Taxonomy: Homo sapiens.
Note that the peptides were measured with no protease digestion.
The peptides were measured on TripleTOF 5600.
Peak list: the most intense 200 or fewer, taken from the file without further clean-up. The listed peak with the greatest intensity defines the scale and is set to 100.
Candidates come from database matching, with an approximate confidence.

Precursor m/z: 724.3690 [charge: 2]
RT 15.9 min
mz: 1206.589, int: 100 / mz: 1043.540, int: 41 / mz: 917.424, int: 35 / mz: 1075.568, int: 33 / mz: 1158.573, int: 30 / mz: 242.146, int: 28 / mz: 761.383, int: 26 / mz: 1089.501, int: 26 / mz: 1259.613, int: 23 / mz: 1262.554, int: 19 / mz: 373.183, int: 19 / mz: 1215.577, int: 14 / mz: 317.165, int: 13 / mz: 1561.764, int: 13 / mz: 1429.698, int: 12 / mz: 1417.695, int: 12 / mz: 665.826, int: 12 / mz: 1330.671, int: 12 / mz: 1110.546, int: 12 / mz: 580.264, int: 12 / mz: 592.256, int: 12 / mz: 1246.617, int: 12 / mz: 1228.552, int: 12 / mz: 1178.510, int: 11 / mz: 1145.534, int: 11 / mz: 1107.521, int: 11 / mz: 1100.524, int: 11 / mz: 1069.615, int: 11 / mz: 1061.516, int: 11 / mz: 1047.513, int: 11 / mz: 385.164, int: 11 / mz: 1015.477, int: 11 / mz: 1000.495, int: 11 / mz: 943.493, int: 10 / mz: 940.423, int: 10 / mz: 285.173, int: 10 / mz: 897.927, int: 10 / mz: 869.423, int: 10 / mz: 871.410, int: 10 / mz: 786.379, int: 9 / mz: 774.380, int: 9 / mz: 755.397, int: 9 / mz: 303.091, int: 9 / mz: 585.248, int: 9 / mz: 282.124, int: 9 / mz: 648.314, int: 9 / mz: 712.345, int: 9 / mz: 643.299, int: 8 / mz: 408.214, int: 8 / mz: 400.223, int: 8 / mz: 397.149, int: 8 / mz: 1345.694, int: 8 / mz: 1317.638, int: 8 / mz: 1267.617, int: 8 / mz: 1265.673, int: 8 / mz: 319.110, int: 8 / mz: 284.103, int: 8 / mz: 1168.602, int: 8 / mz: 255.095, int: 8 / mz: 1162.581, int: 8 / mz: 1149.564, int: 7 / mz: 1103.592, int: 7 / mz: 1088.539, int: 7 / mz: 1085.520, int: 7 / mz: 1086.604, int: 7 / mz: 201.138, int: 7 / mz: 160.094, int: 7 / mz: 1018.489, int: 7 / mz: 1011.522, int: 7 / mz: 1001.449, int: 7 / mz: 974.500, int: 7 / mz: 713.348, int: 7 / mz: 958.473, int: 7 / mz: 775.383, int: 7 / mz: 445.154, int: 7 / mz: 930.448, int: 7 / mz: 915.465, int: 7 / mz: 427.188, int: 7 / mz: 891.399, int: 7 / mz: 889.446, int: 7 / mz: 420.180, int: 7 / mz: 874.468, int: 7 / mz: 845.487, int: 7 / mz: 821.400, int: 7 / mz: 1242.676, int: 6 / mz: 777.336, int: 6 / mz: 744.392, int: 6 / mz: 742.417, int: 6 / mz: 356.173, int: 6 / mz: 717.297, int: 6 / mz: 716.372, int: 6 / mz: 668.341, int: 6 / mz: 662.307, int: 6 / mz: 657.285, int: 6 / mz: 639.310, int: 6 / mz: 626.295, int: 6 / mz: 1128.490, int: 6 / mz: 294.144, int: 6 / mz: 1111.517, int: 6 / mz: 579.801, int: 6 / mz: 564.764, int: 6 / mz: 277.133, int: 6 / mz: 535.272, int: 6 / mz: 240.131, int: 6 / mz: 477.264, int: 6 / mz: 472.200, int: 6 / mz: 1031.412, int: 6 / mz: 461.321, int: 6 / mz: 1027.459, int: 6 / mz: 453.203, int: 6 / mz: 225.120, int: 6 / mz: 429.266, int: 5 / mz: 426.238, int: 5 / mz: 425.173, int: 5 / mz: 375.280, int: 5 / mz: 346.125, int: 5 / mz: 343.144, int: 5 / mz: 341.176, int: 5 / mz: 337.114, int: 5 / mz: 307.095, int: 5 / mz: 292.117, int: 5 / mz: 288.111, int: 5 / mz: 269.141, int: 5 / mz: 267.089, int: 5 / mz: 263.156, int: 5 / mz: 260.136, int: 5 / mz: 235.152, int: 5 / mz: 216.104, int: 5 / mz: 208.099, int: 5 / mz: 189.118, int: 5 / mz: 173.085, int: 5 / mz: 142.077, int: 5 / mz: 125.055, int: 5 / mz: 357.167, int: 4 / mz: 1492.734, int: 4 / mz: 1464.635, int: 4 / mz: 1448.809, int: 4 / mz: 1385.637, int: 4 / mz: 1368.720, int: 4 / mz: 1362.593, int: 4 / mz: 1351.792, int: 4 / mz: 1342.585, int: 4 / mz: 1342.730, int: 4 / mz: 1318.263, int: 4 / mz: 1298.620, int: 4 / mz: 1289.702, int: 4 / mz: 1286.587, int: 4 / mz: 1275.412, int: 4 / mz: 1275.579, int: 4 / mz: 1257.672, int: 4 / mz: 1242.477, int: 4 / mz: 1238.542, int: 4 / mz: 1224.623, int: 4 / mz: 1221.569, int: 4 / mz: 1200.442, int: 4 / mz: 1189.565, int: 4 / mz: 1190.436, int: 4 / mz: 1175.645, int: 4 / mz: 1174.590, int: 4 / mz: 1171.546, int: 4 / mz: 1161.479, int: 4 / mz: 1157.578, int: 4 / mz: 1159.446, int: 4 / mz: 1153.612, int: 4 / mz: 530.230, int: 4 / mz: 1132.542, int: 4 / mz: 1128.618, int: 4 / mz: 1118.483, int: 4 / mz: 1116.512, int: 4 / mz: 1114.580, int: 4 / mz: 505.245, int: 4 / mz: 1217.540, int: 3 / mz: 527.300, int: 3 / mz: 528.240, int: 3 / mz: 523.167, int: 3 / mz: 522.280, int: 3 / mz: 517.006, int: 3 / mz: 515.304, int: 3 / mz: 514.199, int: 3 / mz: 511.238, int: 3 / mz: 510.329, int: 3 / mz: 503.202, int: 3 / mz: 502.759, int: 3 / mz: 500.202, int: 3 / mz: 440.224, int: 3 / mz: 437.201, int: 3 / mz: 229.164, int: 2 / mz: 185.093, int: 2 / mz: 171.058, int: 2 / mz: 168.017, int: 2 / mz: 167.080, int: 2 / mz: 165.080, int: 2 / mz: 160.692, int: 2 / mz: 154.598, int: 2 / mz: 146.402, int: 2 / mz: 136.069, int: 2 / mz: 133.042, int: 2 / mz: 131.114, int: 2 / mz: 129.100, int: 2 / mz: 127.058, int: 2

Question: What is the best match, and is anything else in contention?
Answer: LQMNSLRAEDTAV
Confidence: 99%

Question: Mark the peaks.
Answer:
y2 189.118
b2-NH3 225.120
b2 242.146
internal EDT 346.125
b3-NH3 356.173
b3 373.183
b9²⁺ 522.280
b10²⁺ 579.801
b12²⁺ 665.826
y7 761.383
y8 874.468
y9-H2O 943.493
b9 1043.540
y10 1075.568
b10 1158.573
y11-NH3 1189.565
y11 1206.589
b11 1259.613
y12-NH3 1317.638
b12 1330.671

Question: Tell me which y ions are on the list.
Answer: y2, y7, y8, y10 and y11.

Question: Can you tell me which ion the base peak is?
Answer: That peak, m/z 1206.589, is y11: the last 11 residues (MNSLRAEDTAV), charge 1+.

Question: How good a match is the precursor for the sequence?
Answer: By calculation the m/z is 724.3641, which means an error of +6.7 ppm.

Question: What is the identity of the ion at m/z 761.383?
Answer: m/z 761.383 is labelled y7, which refers to the last 7 residues (RAEDTAV), charge 1+.